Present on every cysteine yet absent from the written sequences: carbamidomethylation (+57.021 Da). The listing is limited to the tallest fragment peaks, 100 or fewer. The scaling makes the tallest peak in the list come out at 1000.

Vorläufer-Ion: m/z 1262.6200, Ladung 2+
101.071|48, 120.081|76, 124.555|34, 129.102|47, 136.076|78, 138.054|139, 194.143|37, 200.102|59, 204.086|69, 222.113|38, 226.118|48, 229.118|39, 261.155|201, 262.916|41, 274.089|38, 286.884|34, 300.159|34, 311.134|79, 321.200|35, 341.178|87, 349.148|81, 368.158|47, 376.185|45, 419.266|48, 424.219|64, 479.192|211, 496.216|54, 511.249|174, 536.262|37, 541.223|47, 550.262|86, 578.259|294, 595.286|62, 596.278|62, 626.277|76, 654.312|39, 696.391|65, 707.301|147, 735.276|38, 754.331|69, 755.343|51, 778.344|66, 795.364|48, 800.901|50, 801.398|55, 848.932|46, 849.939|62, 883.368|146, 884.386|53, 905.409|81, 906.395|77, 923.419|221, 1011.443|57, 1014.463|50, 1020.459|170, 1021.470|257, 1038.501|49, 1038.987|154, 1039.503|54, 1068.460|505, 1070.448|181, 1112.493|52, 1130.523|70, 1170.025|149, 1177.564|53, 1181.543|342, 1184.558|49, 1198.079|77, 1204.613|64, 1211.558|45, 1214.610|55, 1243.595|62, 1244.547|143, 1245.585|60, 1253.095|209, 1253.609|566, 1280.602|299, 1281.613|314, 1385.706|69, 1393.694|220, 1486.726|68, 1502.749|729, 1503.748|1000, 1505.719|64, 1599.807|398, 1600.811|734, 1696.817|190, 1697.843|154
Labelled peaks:
1600.811: y15-H2O
1253.609: parent-H2O²⁺
1068.460: y10
1181.543: y11
1281.613: y12 isotope
1280.602: y12
578.259: b5
1393.694: y13
479.192: b4
261.155: y3
511.249: y5
707.301: b6
883.368: y8
550.262: a5
136.076: imm(Y)
1198.079: y22-H2O²⁺
906.395: b8
120.081: imm(F)
626.277: y6
754.331: y7
778.344: b7
424.219: y4
1011.443: y9
801.398: y15-NH3²⁺
101.071: imm(Q)
368.158: GYF internal
129.102: y1-H2O
376.185: FVE internal
Best candidate: [Gln->pyro-Glu]-QGYFVEAQPKIVLGQEQDSYGGK (confident)
Modifications: cyclisation to pyroglutamate on the N-terminus
Elemental formula: C114H170N28O37
Calculated mass: 2523.2282 Da
Mass error: -1.1 ppm
Matched intensity: 44%
Bonds covered: 16 of 22
Source protein: Serum amyloid P-component (APCS, P02743)
Residues: 140-162

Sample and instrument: The material is from Homo sapiens. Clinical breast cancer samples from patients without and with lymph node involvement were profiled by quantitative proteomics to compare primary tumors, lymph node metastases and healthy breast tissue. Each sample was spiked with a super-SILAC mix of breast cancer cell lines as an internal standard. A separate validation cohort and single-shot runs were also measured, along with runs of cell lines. The digesting enzyme was trypsin. Fragmentation technique: HCD.